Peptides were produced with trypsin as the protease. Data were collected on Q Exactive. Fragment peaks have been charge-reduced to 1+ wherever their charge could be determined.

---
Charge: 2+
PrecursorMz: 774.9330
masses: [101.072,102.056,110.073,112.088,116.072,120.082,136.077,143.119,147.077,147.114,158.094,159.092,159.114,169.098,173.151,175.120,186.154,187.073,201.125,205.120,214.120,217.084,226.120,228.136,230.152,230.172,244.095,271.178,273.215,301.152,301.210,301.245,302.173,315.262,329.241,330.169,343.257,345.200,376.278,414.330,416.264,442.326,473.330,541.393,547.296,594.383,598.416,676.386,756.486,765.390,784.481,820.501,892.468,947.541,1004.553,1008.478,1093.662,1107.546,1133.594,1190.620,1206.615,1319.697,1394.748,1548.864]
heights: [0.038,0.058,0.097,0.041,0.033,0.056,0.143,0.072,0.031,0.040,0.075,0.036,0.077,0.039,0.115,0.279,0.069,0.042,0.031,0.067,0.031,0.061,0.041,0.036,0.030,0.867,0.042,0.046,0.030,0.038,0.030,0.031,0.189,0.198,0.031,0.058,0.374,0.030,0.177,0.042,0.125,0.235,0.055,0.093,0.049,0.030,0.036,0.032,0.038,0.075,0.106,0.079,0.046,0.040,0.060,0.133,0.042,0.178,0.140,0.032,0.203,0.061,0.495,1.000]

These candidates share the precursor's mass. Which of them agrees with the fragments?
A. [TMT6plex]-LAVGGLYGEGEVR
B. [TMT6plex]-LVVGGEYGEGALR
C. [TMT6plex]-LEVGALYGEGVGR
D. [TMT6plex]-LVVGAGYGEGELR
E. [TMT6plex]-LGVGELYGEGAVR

[TMT6plex]-LVVGGEYGEGALR, listed as B. Match counts for b and y ions: 3 for A, 15 for B, 3 for C, 8 for D and 3 for E.

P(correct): 99%
Annotated peaks:
1548.864,p
230.172,cleaved tag
343.257,b1
175.120,y1
442.326,b2
1206.615,y12
315.262,a1
1107.546,y11
136.077,Y immonium
1133.594,b9
1008.478,y10
416.264,y4
784.481,b6
541.393,b3
765.390,y7
158.094,y1-NH3
1004.553,b8
102.056,E immonium
271.178,y2-NH3
244.095,int. GGE
414.330,a2
112.088,R-NH3 immonium
947.541,b7
756.486,a6
598.416,b4
1190.620,b10
214.120,int. VGG